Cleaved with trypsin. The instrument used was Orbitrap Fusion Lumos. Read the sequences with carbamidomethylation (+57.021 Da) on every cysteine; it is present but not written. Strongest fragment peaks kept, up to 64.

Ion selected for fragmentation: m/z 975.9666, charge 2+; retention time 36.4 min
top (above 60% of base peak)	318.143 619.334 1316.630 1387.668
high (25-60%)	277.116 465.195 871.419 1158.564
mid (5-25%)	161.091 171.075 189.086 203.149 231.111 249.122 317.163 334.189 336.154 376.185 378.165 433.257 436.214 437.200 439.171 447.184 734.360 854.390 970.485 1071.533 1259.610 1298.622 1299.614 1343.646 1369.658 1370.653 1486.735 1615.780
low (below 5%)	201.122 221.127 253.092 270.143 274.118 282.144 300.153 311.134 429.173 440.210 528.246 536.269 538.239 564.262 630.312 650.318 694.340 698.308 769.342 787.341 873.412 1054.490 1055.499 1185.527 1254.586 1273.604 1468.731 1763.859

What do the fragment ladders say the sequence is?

The neutral mass is 1949.919 Da for the 2+ precursor at m/z 975.9666.

y ladder, read from the C-terminal end, beginning with water plus a proton (19.018):
y? 203.149: +184.131 = maybe A + L/I; order not shown
y? 334.189: +131.040 = M
y? 433.257: +99.068 = V
y? 619.334: +186.077 = W
y? 734.360: +115.026 = D
y? 871.419: +137.059 = H
y? 970.485: +99.066 = V
y? 1071.533: +101.048 = T
y? 1158.564: +87.031 = S
y? 1259.610: +101.046 = T
y? 1316.630: +57.020 = G
y? 1387.668: +71.038 = A
y? 1486.735: +99.067 = V
y? 1615.780: +129.045 = E
What remains between the final y ion and the whole peptide (MH+)? 335.15 = residues not identified by this step

b series, reading in from the N-terminus, initial value a proton (1.007):
b2 189.086: +188.079 = maybe G + M, or S + T; order not shown
b3 336.154: +147.068 = F
b4 465.195: +129.041 = E
b5 564.262: +99.067 = V

What the steps support is [188.079 Da]FEVAGTSTVHDWVM[184.131 Da]; they leave the rest open.

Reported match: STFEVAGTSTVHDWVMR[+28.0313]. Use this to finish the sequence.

ST weighs 188.080, for the gap of 188.079.
R[+28.0313] weighs 184.132, for the gap of 184.131.
Whole peptide: calculated 1949.931 Da, measured 1949.919.

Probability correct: 90%
Identified fragments: 161.091 is a2, 171.075 is b2-H2O, 189.086 is b2, 201.122 is int TV, 203.149 is y1, 221.127 is int TF-CO, 231.111 is int TF-H2O, 249.122 is int TF, 253.092 is int HD, 277.116 is int FE, 282.144 is int EVA-H2O, 300.153 is int EVA, 317.163 is y2-NH3, 318.143 is b3-H2O, 334.189 is y2, 336.154 is b3, 376.185 is int FEV, 378.165 is int TFE, 433.257 is y3, 437.200 is a4, 439.171 is int HDW, 447.184 is b4-H2O, 465.195 is b4, 536.269 is y8^2, 538.239 is int VHDW, 564.262 is b5, 619.334 is y4, 630.312 is y10^2, 694.340 is y12^2, 734.360 is y5, 854.390 is y6-NH3, 871.419 is y6, 873.412 is y15-NH3^2, 970.485 is y7, 1071.533 is y8, 1158.564 is y9, 1259.610 is y10, 1298.622 is y11-H2O, 1299.614 is y11-NH3, 1316.630 is y11, 1369.658 is y12-H2O, 1370.653 is y12-NH3, 1387.668 is y12, 1468.731 is y13-H2O, 1486.735 is y13, 1615.780 is y14